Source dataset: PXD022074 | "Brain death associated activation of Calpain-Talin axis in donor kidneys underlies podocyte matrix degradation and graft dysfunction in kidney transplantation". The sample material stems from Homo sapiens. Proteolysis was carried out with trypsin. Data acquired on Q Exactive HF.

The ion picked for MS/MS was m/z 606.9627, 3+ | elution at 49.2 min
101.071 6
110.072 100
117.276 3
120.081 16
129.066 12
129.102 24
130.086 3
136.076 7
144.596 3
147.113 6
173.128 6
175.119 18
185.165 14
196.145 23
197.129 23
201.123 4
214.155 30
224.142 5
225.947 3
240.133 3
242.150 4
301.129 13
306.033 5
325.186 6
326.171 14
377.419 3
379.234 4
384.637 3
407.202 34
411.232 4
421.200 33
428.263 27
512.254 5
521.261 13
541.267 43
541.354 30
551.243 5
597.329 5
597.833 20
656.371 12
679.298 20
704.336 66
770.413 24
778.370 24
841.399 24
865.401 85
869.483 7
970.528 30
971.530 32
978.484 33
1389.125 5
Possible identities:
#1 [+42.0106]-NRLDYHISVQNMMR, moderate, 80%
Measured neutral mass: 1817.866 Da
Identified fragments: imm(Q) 101.071; imm(H) 110.072; a(1)+ 129.066; imm(Y) 136.076; IS-CO internal 173.128; y(1)+ 175.119; IS internal 201.123; YH internal 301.129; b(6)++ 421.200; b(8)-H2O++ 512.254; b(8)++ 521.261; b(4)+ 541.267; y(4)+ 551.243; y(5)+ 679.298; b(5)+ 704.336; y(6)+ 778.370; b(6)+ 841.399; y(7)+ 865.401; y(8)+ 978.484